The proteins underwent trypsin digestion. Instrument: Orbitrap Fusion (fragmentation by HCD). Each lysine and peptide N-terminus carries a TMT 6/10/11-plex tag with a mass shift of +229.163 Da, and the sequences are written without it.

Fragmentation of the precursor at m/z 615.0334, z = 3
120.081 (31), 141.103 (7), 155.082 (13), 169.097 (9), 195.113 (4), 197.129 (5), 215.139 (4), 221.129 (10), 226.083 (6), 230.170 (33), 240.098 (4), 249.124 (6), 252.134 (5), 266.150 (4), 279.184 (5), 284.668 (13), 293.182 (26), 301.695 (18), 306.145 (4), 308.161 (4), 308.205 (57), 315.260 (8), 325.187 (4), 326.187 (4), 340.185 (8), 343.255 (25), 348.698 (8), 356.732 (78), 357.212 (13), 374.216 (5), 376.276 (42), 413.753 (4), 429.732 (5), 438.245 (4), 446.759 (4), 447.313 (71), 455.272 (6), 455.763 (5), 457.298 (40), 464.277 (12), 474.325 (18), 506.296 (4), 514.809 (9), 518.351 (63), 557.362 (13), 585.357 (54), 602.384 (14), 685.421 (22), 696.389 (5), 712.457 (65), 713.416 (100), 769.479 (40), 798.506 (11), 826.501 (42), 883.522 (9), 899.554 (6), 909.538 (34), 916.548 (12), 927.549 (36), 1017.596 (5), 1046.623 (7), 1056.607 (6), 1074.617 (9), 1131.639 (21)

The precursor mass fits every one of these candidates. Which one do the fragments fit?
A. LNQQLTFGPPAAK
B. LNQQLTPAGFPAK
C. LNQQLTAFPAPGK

A (LNQQLTFGPPAAK). Matched b and y ions per candidate: 17 for A, 10 for B and 9 for C.

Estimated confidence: high
Ions assigned: Imm-F 120.081 | int PA-CO 141.103 | int GP 155.082 | int PA 169.097 | int PP 195.113 | int LT-H2O 197.129 | int LT 215.139 | int TF-CO 221.129 | whole tag 230.170 | int TF 249.124 | int GPP 252.134 | int PPA 266.150 | int TFG 306.145 | y4^2+ 308.205 | a1 315.260 | b1 343.255 | y5^2+ 356.732 | y1 376.276 | y2 447.313 | b2 457.298 | y3 518.351 | a3 557.362 | b3 585.357 | a4 685.421 | b4-NH3 696.389 | y5 712.457 | b4 713.416 | y6 769.479 | a5 798.506 | b5 826.501 | a6 899.554 | b6-H2O 909.538 | y7 916.548 | b6 927.549 | y8 1017.596 | a7 1046.623 | b7-H2O 1056.607 | b7 1074.617 | b8 1131.639